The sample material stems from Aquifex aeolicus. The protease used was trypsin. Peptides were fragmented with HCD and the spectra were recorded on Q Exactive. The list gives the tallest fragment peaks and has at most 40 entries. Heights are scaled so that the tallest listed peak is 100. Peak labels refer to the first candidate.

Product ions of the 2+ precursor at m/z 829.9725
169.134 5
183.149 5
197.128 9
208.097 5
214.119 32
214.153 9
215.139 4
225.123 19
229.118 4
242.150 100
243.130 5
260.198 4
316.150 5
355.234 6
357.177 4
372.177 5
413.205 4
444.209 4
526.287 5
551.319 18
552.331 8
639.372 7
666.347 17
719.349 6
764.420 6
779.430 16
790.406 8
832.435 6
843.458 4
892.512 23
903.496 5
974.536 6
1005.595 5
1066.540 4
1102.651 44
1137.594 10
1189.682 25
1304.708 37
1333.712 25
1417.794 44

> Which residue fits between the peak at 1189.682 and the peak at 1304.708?
Observed difference: 115.026. Matching residue: aspartate (D). Residue mass: 115.027.

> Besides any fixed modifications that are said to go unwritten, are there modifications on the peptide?
No, none.

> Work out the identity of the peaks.
260.20: y2 +LK | 551.32: y4 +YQ | 666.35: y5 +D | 779.43: y6 +L | 892.51: y7 +L | 1005.60: y8 +I | 1102.65: y9 +P | 1189.68: y10 +S | 1304.71: y11 +D | 1417.79: y12 +I | 242.15: b2 +LQ | 355.23: b3 +I | 764.42: y13-H2O 2+ | 225.12: b2-NH3 | 214.15: a2 | 229.12: ID internal | 316.15: IDS internal | 357.18: QID internal | 413.21: IDSP internal | 444.21: QIDS internal

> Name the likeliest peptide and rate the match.
LQIDSPILLDYQLK, 99%
Probable second peptide in the scan: VNIPVYALGGITWEK (2+), giving 214.12: b2 | 790.41: y7 | 903.50: y8 | 974.54: y9 | 1137.59: y10 | 1333.71: y12